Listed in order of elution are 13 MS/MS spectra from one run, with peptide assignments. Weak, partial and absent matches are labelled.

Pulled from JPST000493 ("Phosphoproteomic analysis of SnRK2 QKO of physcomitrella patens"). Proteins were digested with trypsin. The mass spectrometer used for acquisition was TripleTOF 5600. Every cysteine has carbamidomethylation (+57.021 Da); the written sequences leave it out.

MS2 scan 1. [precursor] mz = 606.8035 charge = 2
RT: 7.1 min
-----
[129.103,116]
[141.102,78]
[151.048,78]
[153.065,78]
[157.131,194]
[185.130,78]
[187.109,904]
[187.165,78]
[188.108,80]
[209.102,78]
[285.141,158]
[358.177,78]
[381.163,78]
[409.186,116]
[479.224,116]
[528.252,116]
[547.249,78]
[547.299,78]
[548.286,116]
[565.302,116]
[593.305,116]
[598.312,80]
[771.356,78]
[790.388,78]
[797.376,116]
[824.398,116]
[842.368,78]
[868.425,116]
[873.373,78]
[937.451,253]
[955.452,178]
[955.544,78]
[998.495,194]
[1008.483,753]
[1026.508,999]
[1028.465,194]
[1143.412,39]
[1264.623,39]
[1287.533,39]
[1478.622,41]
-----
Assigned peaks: y2 +PA 187.109, y11 1028.465, b2 +AI 185.130, b6 593.305, b9 +FGA 868.425, b10 +S 955.452, b11 +A 1026.508, b10-H2O 937.451, b11-H2O 1008.483, a2 157.131, internal GVDH 409.186
Sequence: AIGVDHFGASAPA
P(correct): 0.80
Could also be: something else 0.20

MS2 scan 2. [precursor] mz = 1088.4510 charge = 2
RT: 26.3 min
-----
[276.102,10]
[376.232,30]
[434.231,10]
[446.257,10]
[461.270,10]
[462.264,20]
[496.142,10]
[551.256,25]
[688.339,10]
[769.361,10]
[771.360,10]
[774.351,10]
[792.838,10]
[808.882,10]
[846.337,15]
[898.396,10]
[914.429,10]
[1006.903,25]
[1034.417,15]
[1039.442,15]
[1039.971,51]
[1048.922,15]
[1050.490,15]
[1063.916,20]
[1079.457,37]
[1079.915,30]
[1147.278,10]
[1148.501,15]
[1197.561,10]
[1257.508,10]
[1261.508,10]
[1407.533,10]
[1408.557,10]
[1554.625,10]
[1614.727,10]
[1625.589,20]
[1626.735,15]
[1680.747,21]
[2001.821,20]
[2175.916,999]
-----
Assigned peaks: y5 551.256, y7 +FA 769.361, y8 +E 898.396, y15 1680.747, y18 +GPS(+79.97) 2001.821, b5 496.142, b8 +PPR 846.337, b13 1407.533, b14 +F 1554.625, b16-H3PO4 2+ 792.838, b19-NH3 2+ 1006.903, prec-H3PO4 2+ 1039.442, prec-H2O 2+ 1079.457, prec-NH3 2+ 1079.915
Sequence: SSGPS(+79.97)PPRSEDTEFAGM(+15.99)SLQ
P(correct): 0.75
Could also be: S(+79.97)SGPSPPRSEDTEFAGM(+15.99)SLQ 0.05; SS(+79.97)GPSPPRSEDTEFAGM(+15.99)SLQ 0.05; something else 0.15
The peaks do not settle the modification site.

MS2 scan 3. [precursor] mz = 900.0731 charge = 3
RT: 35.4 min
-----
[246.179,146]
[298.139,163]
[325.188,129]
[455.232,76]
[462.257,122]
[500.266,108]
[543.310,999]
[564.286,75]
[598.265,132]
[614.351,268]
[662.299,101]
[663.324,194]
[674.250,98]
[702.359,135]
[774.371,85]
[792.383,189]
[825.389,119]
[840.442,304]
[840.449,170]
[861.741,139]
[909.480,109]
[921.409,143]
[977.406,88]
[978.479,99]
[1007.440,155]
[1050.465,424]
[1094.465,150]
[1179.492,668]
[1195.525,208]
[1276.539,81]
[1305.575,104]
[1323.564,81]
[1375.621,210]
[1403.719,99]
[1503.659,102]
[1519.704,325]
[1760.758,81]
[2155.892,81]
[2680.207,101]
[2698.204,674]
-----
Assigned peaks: y2 +VK 246.179, y5 +PAE 543.310, y6 +A 614.351, y8 +PQ(+0.98) 840.449, y11 +T(+79.97)SS 1195.525, y11 2+ 598.265, y12 +Q 1323.564, y12 2+ 662.299, y14 +PV 1519.704, b5 500.266, b6 +Y 663.324, b7 +E 792.383, b8 +E 921.409, b9 +E 1050.465, b10 +E 1179.492, b11 +P 1276.539, b12 +V 1375.621, b13 +Q 1503.659, b19 2155.892, y9-H2O 909.480, y9-H2O 2+ 455.232, y12-H2O 1305.575, b7-H2O 774.371, b16-H3PO4 1760.758, prec 2698.204, internal PQ(+0.98)A 298.139, internal PVQ 325.188
Sequence: AVISEYEEEEPVQT(+79.97)SSPQ(+0.98)APAEVK
P(correct): 0.90
PTMs: phosphorylation on T14 and deamidation on Q18

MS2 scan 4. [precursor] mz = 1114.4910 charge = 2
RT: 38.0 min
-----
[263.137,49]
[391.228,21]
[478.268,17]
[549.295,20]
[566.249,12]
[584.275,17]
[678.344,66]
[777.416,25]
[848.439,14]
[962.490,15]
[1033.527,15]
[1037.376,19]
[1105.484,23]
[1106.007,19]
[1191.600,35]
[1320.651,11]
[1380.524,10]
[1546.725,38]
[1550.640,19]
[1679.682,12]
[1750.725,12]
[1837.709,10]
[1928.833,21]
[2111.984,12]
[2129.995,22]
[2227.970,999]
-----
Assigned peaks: y2 +PF 263.137, y3 +K 391.228, y4 +S 478.268, y5 +A 549.295, y6 +E 678.344, y7 +V 777.416, y8 +A 848.439, y9 +N 962.490, y10 +A 1033.527, y12 +GT 1191.600, y13 +E 1320.651, y15 +PE 1546.725, y18 +TNS(+79.97) 1928.833, b9 1037.376, b13 1380.524, b15 +AV 1550.640, b16 +E 1679.682, b17 +A 1750.725, b6-H3PO4 584.275, prec-H2O 2+ 1105.484, prec 2227.970
Sequence: EAVTNS(+79.97)PEEGTANAVEASKPF
P(correct): 0.90
Could also be: EAVT(+79.97)NSPEEGTANAVEASKPF 0.10
The peaks do not settle the modification site.
PTMs: phosphorylation on S6

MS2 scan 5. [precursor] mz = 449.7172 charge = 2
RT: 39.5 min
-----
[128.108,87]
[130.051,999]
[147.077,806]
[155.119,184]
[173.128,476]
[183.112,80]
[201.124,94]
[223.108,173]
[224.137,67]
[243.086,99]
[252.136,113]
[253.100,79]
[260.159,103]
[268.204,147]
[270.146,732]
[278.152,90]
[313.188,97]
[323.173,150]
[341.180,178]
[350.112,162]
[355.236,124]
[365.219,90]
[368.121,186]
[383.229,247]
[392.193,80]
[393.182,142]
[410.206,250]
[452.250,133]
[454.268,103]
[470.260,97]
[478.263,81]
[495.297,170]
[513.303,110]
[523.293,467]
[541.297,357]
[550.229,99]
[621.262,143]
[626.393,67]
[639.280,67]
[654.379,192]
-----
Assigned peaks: y1 +Q 147.077, y2 +I 260.159, b2 +SI 201.124, b3 +S(+79.97) 368.121, b6 +ISA 639.280, y1-NH3 130.051, y3-H2O 313.188, y5-H2O 513.303, b2-H2O 183.112, b3-H3PO4 270.146, b3-H2O 350.112, b4-H3PO4 383.229, b5-H3PO4 470.260, b5-H2O 550.229, b6-H3PO4 541.297, b6-H2O 621.262, b7-H3PO4 654.379, a2 173.128
Sequence: SIS(+79.97)ISAIQ
P(correct): 0.80
Could also be: S(+79.97)ISISAIQ 0.20
The peaks do not settle the modification site.

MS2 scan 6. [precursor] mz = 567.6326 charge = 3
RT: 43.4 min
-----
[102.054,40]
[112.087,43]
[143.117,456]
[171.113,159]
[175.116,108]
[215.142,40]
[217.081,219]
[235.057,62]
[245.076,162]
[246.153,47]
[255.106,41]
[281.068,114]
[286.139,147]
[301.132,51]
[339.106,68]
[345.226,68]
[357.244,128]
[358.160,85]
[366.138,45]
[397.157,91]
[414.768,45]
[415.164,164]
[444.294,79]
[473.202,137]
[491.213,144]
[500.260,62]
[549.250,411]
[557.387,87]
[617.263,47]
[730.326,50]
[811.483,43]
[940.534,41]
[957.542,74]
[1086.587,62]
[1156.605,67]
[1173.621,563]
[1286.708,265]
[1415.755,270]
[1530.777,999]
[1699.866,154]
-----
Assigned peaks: y1 +R 175.116, y2 +A 246.153, y3 +V 345.226, y4 +V 444.294, y5 +L 557.387, y6 2+ +R 357.244, y8 +ED 957.542, y9 +E 1086.587, y10 +S 1173.621, y11 +L 1286.708, y12 +E 1415.755, y13 +D 1530.777, b2 +GL 171.113, b3 +D 286.139, y7-NH3 811.483, y8-NH3 940.534, y10-NH3 1156.605, a2 143.117, internal SE 217.081, internal DE 245.076, internal LDE 358.160, imm(E) 102.054, imm(R-NH3) 112.087
Sequence: GLDELSEEDRLVVAR
P(correct): 0.99
PTMs: none | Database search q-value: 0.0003

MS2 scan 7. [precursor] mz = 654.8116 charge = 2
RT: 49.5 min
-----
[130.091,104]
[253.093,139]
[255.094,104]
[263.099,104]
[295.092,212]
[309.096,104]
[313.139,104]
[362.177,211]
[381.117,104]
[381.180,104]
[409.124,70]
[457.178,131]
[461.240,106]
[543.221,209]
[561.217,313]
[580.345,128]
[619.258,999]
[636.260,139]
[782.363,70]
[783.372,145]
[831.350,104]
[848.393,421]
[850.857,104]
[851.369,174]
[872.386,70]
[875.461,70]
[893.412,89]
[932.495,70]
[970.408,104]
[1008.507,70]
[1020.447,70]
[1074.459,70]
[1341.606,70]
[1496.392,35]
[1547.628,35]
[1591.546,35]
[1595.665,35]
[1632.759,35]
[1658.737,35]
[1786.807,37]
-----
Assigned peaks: y2 +M(+15.99)E 295.092, y7 848.393, b2 +FD 263.099, b3 +V 362.177, b4 +V 461.240, y7-NH3 831.350
Sequence: FDVVPTNIQM(+15.99)E
P(correct): 0.55
Could also be: something else 0.45

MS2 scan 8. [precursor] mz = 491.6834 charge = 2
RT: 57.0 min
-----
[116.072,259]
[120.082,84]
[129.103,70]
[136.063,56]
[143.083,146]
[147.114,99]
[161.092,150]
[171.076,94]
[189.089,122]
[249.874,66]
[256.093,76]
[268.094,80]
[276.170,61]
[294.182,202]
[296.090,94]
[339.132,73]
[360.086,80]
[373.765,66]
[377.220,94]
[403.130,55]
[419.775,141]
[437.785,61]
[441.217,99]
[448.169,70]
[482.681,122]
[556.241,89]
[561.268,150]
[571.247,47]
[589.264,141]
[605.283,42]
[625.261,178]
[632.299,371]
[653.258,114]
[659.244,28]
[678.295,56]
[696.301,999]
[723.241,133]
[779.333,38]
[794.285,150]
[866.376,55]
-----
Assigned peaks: y1 +K 147.114, y2 +F 294.182, y3 +M(+15.99) 441.217, y4 +D 556.241, y5 +S(+79.97) 723.241, y6 +A 794.285, y7 2+ +T 448.169, b2 +ST 189.089, y1-H2O 129.103, y2-H2O 276.170, y3-CH4SO 377.220, y5-H3PO4 625.261, y5-CH4SO 659.244, y6-H3PO4 696.301, b2-H2O 171.076, a2 161.092, prec-H2O 2+ 482.681, imm(F) 120.082
Sequence: STAS(+79.97)DM(+15.99)FK
P(correct): 0.99
PTMs: phosphorylation on S4 and oxidation on M6 | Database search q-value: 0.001

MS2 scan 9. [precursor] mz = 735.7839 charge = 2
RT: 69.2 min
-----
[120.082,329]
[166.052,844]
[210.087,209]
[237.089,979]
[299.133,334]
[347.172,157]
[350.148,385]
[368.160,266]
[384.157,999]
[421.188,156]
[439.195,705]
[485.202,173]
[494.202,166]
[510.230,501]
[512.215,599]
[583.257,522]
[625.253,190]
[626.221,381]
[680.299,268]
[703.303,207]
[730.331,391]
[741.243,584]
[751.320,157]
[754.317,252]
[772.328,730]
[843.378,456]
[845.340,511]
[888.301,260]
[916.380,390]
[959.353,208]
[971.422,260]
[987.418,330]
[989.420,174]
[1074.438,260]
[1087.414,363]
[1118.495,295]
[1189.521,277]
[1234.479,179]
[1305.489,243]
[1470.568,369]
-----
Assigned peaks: y1 +M(+15.99) 166.052, y2 +A 237.089, y3 +F 384.157, y4 +Q 512.215, y5 +A 583.257, y6 +F 730.331, y7 +D 845.340, y8 +A 916.380, y9 +A 987.418, y10 +S 1074.438, b7 626.221, b8 +D 741.243, b9 +F 888.301, b10 +A 959.353, b11 +Q 1087.414, b12 +F 1234.479, b13 +A 1305.489, y4-H2O 494.202, b4-H3PO4 299.133, b11-H3PO4 989.420, internal FAQ 347.172, imm(F) 120.082
Sequence: ASS(+79.97)ASAADFAQFAM(+15.99)
P(correct): 0.50
Could also be: AS(+79.97)SASAADFAQFAM(+15.99) 0.40; ASSAS(+79.97)AADFAQFAM(+15.99) 0.10
The peaks do not settle the modification site.

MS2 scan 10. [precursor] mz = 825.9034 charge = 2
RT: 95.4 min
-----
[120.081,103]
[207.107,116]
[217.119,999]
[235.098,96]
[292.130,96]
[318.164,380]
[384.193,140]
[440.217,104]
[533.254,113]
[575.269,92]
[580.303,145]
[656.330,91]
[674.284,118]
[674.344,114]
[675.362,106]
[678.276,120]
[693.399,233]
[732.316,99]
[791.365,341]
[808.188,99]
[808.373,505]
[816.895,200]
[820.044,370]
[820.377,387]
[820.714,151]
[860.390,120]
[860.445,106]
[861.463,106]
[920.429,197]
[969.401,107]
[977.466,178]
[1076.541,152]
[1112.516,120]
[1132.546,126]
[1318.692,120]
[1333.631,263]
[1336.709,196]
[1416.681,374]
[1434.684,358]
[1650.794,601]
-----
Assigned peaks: y2 +PT 217.119, y3 +T 318.164, y6 +DAA 575.269, y7 +V 674.344, y9 +SV 860.445, b6 678.276, b7 +I 791.365, b9 +SV 977.466, b10 +V 1076.541, b13 +DAA 1333.631, b14 +T 1434.684, y7-H2O 656.330, b4-H3PO4 384.193, b6-H3PO4 580.303, b7-H3PO4 693.399, b8-H2O 860.390, b14-H3PO4 1336.709, b14-H2O 1416.681, prec-H2O 2+ 816.895, prec 1650.794
Sequence: LNSS(+79.97)PVISVVDAATPT
P(correct): 0.80
Could also be: LNS(+79.97)SPVISVVDAATPT 0.10
The peaks do not settle the modification site.

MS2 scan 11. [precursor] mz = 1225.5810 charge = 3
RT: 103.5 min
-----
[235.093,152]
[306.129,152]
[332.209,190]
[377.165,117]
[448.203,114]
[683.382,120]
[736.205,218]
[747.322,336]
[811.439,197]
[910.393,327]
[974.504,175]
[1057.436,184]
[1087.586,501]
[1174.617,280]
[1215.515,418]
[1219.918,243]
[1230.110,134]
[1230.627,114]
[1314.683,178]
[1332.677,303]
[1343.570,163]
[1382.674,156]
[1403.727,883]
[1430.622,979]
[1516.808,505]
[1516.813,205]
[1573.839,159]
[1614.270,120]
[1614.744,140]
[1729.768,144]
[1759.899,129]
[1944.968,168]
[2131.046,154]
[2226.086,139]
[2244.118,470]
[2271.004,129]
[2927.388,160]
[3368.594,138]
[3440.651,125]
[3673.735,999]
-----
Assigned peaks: y2 +SE 235.093, y3 +A 306.129, y4 +A 377.165, y5 +A 448.203, y9 747.322, y10 +Y 910.393, y13 +GTF 1215.515, y14 +Q 1343.570, y15 +S 1430.622, y17 +AI 1614.744, y18 +D 1729.768, y24 2271.004, b6 683.382, b7 +Q 811.439, b8 +Y 974.504, b9 +L 1087.586, b10 +S 1174.617, b12 +SA 1332.677, b13 +A 1403.727, b14 +L 1516.813, b15 +G 1573.839, b17 +DA 1759.899, b19 +NA 1944.968, b21 +DA 2131.046, b22 +I 2244.118, b24 2+ +SQ 1230.110, b27 2+ +GTF 1382.674, b28 +Y 2927.388, b34 3368.594, b12-H2O 1314.683, b22-H2O 2226.086, prec 3673.735
Sequence: RVQLADQYLSSAALGDANADAISQGTFYGGGQAAASE via the M+1 peak
P(correct): 0.85
Could also be: something else 0.15
PTMs: none

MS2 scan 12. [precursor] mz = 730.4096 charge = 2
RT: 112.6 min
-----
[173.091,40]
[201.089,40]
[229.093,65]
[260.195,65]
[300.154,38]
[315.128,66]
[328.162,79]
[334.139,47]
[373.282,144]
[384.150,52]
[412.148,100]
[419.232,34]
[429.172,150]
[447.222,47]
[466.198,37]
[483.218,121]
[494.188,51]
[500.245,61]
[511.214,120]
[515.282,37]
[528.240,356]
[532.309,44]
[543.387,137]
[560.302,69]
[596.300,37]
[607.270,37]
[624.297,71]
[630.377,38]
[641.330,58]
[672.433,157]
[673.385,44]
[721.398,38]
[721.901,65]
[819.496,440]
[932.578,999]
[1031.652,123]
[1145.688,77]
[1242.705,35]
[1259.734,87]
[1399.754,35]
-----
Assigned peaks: y2 +IK 260.195, y3 +I 373.282, y5 +VA 543.387, b5-H2O 511.214, b9-NH3 2+ 500.245, prec-H2O 2+ 721.398, prec-NH3 2+ 721.901
Sequence: ESPSQKPYVAIIK
P(correct): 0.30
Could also be: something else 0.70

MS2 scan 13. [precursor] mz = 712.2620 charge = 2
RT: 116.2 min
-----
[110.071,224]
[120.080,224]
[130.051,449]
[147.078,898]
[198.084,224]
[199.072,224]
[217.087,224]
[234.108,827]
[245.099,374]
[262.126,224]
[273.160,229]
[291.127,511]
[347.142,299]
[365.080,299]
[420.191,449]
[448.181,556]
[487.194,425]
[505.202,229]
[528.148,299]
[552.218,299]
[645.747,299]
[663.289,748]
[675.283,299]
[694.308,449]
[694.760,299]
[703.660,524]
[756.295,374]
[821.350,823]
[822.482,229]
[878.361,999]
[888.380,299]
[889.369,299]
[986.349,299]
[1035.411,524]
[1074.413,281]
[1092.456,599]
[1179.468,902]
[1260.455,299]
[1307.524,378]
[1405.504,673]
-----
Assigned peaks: y1 +Q 147.078, y2 +S 234.108, y3 +G 291.127, y8 821.350, y9 +G 878.361, y13 1260.455, y1-NH3 130.051, y4-H2O 420.191, b5-H3PO4 448.181, b5-H2O 528.148, b6-H3PO4 505.202, b11-H3PO4 1035.411, b12-H3PO4 1092.456, b13-H3PO4 1179.468, imm(F) 120.080
Sequence: YGS(+79.97)GTGPGDNFGSQ
P(correct): 0.85
Could also be: something else 0.15
PTMs: phosphorylation on S3 | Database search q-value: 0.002